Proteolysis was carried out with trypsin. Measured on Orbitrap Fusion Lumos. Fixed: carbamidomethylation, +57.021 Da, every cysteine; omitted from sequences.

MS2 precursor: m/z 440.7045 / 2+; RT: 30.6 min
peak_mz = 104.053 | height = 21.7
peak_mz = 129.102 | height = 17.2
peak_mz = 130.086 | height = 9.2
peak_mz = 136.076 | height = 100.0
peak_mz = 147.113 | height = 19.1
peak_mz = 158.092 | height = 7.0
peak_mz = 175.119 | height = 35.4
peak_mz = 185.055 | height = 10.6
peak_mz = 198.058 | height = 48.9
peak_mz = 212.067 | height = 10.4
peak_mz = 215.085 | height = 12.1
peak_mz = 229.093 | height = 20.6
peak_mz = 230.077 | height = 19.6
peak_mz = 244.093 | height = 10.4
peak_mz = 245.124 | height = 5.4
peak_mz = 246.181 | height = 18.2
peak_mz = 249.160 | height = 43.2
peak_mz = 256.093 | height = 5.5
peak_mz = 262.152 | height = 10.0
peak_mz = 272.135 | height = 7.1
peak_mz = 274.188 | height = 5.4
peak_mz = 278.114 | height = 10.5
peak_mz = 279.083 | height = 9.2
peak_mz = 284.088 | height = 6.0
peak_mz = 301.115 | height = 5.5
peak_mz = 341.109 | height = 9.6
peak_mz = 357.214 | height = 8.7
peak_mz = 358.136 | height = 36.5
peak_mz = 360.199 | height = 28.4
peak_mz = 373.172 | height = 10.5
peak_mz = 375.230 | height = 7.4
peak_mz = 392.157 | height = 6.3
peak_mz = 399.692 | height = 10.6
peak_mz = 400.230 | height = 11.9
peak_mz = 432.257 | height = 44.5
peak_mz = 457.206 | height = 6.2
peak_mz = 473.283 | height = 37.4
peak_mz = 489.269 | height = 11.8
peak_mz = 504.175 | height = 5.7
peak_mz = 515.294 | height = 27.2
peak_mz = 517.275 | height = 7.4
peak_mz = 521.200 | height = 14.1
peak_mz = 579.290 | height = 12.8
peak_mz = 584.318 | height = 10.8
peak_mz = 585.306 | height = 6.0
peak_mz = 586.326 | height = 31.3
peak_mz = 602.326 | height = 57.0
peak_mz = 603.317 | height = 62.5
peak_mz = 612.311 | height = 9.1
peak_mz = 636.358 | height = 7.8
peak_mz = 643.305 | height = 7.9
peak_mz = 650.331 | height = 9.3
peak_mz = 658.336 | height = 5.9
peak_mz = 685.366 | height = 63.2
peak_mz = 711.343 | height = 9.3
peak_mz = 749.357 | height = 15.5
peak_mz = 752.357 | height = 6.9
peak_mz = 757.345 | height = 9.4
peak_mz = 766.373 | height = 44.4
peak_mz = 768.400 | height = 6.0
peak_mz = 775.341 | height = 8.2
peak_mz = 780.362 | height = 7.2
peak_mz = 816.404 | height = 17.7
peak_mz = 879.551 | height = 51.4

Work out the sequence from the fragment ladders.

Precursor m/z = 440.7045, charge = 2+, neutral mass = 879.394 Da.

The y ions, taken from the C-terminus, build up from water plus a proton (19.018):
y1 175.119: +156.101 = R
y3 360.199: +185.080 = a gap that could be A + N, or G + Q
y4 473.283: +113.084 = L/I
y5 602.326: +129.043 = E
y6 749.357: +147.031 = M(+15.99)
The gap from the last y ion to the whole peptide (MH+) is 131.04, which corresponds to M

Partial sequence: MM[+15.9949]EL<185.080>R. Leu and Ile weigh the same, so both are written L.

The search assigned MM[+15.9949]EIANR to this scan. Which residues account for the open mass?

AN weighs 185.080, for the gap of 185.080.
Its calculated mass is 879.394 Da, and the precursor gives 879.394.

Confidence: 95%
Identified fragments:
immonium M	104.05
y1-NH3	158.09
y1	175.12
b2-CH4SO	215.09
y2-NH3	272.14
b2	279.08
y3	360.20
y4	473.28
y5-H2O	584.32
y5	602.33
y6-CH4SO	685.37
y6	749.36